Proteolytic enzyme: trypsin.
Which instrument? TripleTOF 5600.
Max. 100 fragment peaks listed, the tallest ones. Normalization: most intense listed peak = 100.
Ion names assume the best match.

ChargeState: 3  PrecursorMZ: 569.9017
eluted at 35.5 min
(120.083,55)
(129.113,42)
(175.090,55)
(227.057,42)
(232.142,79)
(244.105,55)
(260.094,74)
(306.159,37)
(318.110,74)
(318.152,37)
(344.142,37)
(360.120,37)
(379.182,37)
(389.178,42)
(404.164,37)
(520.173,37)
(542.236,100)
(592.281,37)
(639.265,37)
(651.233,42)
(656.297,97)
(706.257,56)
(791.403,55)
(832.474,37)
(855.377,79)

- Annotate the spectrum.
    232.142 y2
  379.182 y3
  542.236 y4
  855.377 y7
  318.110 b3
  520.173 b5
  706.257 b6
  639.265 y5-NH3
  175.090 a2
  120.083 Imm-F
  129.113 Imm-R

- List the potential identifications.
  1. AMDSDWFAQNYM(+15.99)GR: firm, 99%

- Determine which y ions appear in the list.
  y2, y3, y4 and y7.

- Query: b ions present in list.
  b3, b5 and b6.

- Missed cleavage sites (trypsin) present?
  No missed cleavages.

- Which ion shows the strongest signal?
  The ion y4 accounts for m/z 542.236: the last 4 residues (YMGR), charge 1+.